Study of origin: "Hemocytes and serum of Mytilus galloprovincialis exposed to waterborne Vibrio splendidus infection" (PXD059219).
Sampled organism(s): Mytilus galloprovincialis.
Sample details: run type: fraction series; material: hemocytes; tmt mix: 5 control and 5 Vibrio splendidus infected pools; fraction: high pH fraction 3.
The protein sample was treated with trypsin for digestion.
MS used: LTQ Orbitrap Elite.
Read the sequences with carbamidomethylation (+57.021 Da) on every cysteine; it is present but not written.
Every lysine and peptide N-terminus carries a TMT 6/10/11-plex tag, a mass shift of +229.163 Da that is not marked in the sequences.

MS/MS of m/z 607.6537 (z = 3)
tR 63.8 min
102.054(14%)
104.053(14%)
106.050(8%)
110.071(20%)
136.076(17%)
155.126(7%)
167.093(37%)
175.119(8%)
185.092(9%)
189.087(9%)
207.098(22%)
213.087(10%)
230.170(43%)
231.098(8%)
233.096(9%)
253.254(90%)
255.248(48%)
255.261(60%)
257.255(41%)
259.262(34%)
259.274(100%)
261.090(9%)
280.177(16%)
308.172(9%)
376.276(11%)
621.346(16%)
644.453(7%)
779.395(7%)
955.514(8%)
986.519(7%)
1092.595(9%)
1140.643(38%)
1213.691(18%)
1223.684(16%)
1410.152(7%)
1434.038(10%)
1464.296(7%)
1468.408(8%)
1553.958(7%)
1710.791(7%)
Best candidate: GKHTEETIMETS, fairly high, 90%
PTMs: only the fixed ones
Formula: C71[13C]8H131N17[15N]2O27S
Mass error: +0.1 ppm
Taxon: Mytilus galloprovincialis
Precursor neutral mass: 1819.939 Da
Residues the ladder does not order: G1-K2, H3-E6, I8-E10
Fragment annotation:
- intact tag, 230.170
- b6, 1140.643
- y2, 207.098
- imm H, 110.071
- b7-H2O, 1223.684
- b7++, 621.346
- imm E, 102.054
- imm M, 104.053
- y2-H2O, 189.087
- y1, 106.050
- b2, 644.453